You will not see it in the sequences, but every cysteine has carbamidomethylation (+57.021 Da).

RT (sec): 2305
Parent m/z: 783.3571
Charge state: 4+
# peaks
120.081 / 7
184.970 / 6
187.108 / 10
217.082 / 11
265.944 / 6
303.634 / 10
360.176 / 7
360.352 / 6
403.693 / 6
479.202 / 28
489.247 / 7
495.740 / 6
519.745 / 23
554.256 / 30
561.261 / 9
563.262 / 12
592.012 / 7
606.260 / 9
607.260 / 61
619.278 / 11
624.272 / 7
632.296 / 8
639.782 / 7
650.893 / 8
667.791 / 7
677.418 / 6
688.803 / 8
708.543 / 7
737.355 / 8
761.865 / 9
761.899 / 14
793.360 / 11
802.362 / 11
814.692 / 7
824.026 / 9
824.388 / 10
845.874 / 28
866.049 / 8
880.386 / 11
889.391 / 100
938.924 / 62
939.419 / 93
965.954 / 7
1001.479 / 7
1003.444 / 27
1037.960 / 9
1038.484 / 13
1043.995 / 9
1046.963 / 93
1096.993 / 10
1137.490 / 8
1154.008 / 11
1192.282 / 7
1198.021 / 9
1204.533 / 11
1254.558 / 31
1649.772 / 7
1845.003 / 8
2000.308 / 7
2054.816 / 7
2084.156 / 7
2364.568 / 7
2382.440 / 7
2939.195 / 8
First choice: HSPQSSLSDVSEVSSVEHTQESSVQGSCR [99%]
Precursor error: +2.8 ppm
Explained intensity: 74%
Protein's organism: Homo sapiens
Labelled peaks: y16++ at 889.391; y19++ at 1046.963; b9 at 939.419; y17++ at 938.924; y5 at 607.260; b12 at 1254.558; b11-H2O++ at 554.256; y15++ at 845.874; y4 at 479.202; y18++ at 1003.444; b10++ at 519.745; b10 at 1038.484; b11++ at 563.262; y8 at 880.386; b23-NH3++ at 1204.533; y21++ at 1154.008; y14++ at 802.362; SE internal at 217.082; y7 at 793.360; b6-H2O++ at 303.634; VS internal at 187.108; b8 at 824.388; y19-H2O++ at 1037.960; b6-H2O at 606.260; y10 at 1137.490; b7 at 737.355; b7-H2O++ at 360.176; b6 at 624.272; b8-H2O++ at 403.693

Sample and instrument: The analysed material came from Homo sapiens. Digested with trypsin. The data were collected using HCD fragmentation.